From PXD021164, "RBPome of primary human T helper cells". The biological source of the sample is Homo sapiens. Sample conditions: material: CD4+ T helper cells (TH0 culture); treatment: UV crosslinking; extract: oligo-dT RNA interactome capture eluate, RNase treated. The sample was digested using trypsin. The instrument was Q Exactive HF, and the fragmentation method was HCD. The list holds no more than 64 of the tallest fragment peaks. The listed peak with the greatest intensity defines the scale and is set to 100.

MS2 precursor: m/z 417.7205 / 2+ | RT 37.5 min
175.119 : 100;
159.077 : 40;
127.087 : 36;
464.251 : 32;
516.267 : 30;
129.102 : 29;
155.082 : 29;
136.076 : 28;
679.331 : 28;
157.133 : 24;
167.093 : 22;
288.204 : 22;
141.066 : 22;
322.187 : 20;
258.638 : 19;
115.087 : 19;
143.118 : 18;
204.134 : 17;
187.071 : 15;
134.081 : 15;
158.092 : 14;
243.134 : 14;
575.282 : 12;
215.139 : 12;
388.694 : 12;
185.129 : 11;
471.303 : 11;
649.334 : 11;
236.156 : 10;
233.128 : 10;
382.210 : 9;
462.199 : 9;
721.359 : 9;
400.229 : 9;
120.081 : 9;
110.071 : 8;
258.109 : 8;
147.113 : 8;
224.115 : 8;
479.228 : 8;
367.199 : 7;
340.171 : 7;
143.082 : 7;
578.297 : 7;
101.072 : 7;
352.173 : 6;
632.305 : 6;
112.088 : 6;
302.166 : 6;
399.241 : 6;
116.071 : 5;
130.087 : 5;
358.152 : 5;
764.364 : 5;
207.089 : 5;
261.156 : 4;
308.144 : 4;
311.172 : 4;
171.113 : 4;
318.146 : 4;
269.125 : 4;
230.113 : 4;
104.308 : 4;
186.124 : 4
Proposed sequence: LAE[Carbamidomethyl]PYGK, 0.80 / [Carbamidomethyl]-LAEPYGK, 0.10
Protein's organism: Homo sapiens; Precursor neutral mass: 833.426 Da
Peak annotations (best match):
129.102 → y1-H2O
130.087 → y1-NH3
136.076 → Imm-Y
147.113 → y1
157.133 → a2
185.129 → b2
186.124 → y2-H2O
204.134 → y2
224.115 → y4-NH3++
352.173 → y6-H2O++
367.199 → y3
464.251 → y4
632.305 → y5-H2O
721.359 → y6